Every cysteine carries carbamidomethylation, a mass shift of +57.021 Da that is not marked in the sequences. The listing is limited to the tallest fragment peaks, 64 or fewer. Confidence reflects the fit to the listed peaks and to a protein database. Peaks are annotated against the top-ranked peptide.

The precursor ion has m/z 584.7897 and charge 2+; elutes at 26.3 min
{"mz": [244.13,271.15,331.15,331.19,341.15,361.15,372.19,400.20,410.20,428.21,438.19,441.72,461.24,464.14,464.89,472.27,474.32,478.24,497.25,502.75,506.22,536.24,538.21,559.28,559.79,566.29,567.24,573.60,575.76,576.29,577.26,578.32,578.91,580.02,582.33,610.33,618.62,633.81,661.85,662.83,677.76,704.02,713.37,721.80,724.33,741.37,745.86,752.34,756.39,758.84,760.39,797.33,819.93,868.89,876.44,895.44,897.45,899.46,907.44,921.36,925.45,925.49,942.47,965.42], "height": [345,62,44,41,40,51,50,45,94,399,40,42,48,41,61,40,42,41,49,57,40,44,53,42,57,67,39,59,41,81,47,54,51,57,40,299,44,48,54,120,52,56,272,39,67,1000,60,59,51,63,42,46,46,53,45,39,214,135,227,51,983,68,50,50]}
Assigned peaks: y2 +PQ at 244.13; y4 +PS at 428.21; b2 +NR at 271.15; b4 +EP at 497.25; b5 +L at 610.33; b6 +M at 741.37; b8 +PS at 925.45; y4-H2O at 410.20; b6-NH3 at 724.33; b8-H2O at 907.44; b9-H2O²⁺ at 502.75; a3 at 372.19; a5 at 582.33; a6 at 713.37
Suggested sequence: NREPLMPSPQ
P(correct): 99%
Modifications: none; Molecular formula: C49H81N15O16S; Calculated mass: 1167.5706 Da; Precursor mass error: -5.0 ppm; Cleavages seen: 5 of 9; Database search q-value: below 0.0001; Neutral mass: 1167.565 Da

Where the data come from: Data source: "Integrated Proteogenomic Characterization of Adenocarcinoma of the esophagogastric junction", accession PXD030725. Sample from Homo sapiens. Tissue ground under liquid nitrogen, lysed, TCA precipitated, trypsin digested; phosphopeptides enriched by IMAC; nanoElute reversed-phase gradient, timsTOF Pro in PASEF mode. Experimental condition: material: esophagogastric junction tissue. Protein digestion was performed with trypsin.